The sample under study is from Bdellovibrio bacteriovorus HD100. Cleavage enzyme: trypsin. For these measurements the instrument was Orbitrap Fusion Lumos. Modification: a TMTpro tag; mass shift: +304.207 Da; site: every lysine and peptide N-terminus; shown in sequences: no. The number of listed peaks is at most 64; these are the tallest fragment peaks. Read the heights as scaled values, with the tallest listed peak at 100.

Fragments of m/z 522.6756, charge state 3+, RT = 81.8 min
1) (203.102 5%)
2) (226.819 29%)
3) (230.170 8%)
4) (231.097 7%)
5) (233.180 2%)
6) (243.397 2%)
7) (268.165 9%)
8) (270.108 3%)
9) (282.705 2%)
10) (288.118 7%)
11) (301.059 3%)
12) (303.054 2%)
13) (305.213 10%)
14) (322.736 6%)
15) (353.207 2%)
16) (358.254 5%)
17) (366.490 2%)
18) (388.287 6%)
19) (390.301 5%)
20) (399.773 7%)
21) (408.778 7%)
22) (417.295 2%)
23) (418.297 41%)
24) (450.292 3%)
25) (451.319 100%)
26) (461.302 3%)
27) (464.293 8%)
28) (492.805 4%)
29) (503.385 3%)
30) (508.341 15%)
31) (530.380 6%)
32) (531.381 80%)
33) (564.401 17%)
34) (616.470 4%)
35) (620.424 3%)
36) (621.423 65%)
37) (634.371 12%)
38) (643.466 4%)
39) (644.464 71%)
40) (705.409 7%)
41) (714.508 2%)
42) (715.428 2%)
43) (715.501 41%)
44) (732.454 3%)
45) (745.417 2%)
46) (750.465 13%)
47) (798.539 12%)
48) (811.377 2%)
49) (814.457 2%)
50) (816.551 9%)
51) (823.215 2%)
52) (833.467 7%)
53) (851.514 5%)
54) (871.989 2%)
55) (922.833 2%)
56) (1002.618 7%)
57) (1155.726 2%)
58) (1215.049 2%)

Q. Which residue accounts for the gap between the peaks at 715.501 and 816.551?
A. The gap is 101.050, which matches threonine (T), residue mass 101.048.

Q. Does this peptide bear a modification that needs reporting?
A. Negative.

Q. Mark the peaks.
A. 451.319 [y1]; 564.401 [y2]; 282.705 [y2 2+]; 621.423 [y3]; 750.465 [y4]; 851.514 [y5]; 418.297 [b1]; 531.381 [b2]; 644.464 [b3]; 715.501 [b4]; 816.551 [b5]; 1002.618 [b7]; 732.454 [y4-H2O]; 798.539 [b5-H2O]; 390.301 [a1]; 503.385 [a2]; 616.470 [a3]; 203.102 [internal-TE-CO]; 231.097 [internal-TE]; 270.108 [internal-TEG-H2O]; 288.118 [internal-TEG]; 305.213 [whole tag]

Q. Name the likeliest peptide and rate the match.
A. LILATEGLK 0.99

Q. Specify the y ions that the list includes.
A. y1, y2, y3, y4 and y5.

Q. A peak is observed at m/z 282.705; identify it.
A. The peak at m/z 282.705 belongs to y2 2+, i.e. the last 2 residues (LK), charge 2+.

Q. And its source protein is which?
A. SigmaB regulation protein RsbU (B9G79_15580, A0A1Z3NBN1), residues 221 to 229.

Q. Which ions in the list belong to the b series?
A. b1, b2, b3, b4, b5 and b7.